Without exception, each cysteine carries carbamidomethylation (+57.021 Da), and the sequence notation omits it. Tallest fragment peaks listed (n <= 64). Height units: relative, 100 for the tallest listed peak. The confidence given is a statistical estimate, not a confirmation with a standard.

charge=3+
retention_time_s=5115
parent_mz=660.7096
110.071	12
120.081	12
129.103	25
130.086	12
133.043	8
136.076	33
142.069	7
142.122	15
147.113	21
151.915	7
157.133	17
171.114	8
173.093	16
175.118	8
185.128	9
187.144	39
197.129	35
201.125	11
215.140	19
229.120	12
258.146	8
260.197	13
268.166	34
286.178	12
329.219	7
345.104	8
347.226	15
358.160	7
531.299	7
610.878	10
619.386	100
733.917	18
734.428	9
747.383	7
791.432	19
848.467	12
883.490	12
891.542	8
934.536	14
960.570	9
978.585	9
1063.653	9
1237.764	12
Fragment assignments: y12++ = 619.386; a2 = 187.144; b2-H2O = 197.129; b3-H2O = 268.166; y1-H2O = 129.103; y1 = 147.113; b2 = 215.140; y16++ = 791.432; y15++ = 733.917; internal AL-CO = 157.133; internal TA = 173.093; y3 = 347.226; y2 = 260.197; y1-NH3 = 130.086; y18++ = 883.490; internal LD = 229.120; y12 = 1237.764; b3 = 286.178; internal TV = 201.125; y12-NH3++ = 610.878; internal AL = 185.128; internal GTV = 258.146; internal LG = 171.114; internal DGGD = 345.104; y3-H2O = 329.219
ID: ITALDGGDPPRLGTVGLSIK
Confidence: good
Mods: none
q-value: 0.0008
Protein: Protocadherin-19 (PCDH19, Q8TAB3)
Position in protein: 208-227
Protein's organism: Homo sapiens
Neutral mass: 1979.107 Da
Order not shown by the fragments: I1-T2, G6-D8, P9-L17

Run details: The biological material was derived from Homo sapiens. Sample details: material: urine; method: Orbitrap Exploris 480, FAIMS 3 compensation voltages, 180 min gradient. Proteolytic enzyme: trypsin. Ions fragmented via HCD.